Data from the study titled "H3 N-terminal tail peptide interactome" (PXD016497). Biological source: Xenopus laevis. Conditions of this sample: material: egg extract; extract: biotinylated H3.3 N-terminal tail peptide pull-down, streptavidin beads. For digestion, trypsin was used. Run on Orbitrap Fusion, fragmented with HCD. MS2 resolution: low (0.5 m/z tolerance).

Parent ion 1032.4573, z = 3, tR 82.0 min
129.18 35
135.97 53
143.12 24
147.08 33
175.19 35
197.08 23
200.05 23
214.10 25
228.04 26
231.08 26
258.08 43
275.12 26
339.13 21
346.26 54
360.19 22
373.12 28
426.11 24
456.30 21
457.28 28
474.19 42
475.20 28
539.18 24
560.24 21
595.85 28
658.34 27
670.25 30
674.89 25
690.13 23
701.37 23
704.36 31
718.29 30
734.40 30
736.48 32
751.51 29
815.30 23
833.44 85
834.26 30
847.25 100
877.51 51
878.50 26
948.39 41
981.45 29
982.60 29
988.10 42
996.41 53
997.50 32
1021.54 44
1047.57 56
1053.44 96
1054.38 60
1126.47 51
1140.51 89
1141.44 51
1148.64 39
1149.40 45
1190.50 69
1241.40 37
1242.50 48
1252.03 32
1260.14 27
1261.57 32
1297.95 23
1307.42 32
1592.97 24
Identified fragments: 1053.44 y9 | 1140.51 y10 | 833.44 y7 | 1054.38 y9 M+1 | 346.26 y3 | 996.41 y8 | 135.97 Imm-Y | 1141.44 y10 M+1 | 1149.40 b12 | 474.19 y4 | 1241.40 y11 | 129.18 y1-H2O | 147.08 y1 | 997.50 y8 M+1 | 704.36 b7 | 718.29 y6 | 834.26 y7 M+1 | 457.28 y4-NH3 or b5-H2O | 275.12 y2 | 815.30 y7-H2O or y15-H2O 2+ | 701.37 y6-NH3 | 456.30 y4-H2O
ID: SGCQVQTSSGLTEGLGVFCTSGYDEDQAQK
Reliability: 90%
Elemental formula: C127H199N35O51S2 | Theoretical neutral mass: 3094.3496 Da | Share of listed intensity explained: 41% | Backbone bonds with an ion: 12 of 29 | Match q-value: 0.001 | Protein match: TRPM8 channel-associated factor homolog (LOC108711268, A0A1L8GZZ1) | Position in protein: 107-136 | Species: Xenopus laevis | Order not fixed by the main ion series: S1-T7, S8-T12, E13-C19, E25-D26